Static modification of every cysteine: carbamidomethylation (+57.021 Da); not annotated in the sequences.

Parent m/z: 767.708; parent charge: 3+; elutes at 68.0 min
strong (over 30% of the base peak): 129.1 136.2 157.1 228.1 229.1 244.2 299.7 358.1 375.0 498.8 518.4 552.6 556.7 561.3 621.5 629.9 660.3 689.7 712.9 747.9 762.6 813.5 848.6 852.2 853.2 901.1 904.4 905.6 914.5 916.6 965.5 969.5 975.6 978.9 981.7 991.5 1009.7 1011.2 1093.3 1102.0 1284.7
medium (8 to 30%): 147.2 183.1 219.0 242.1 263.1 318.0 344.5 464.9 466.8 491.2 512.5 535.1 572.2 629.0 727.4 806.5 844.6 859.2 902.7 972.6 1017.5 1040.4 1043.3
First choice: VGALEEAHGGSLYIDEVADMPK
Match probability: 0.99
Alternative assignments: nothing close
Chemical formula: C100H157N25O35S
Intensity explained: 36%
Backbone bonds with an ion: 11 of 21
Protein's organism: Methylorubrum extorquens
Residues whose order the peaks leave open: L4-E5, A7-H8, G9-Y13, D15-E16, V17-M20
Ions assigned: {"147.2": "y1", "244.2": "y2", "660.3": "y6", "904.4": "y8", "1017.5": "y9", "747.9": "y14++", "852.2": "y16++", "916.6": "y17++", "1102.0": "y21++", "157.1": "b2", "228.1": "b3", "1284.7": "b13", "129.1": "a2 or y1-H2O", "561.3": "y5 or b12++", "136.2": "Imm-Y", "905.6": "y8 M+1"}

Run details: Organism of origin: Methylorubrum extorquens PA1. Sample conditions: strain: PA1; material: bacterial cells. The sample was digested using trypsin. The spectra come from Orbitrap Fusion, and fragmentation was by HCD. Fragment m/z values are accurate only to about 0.5.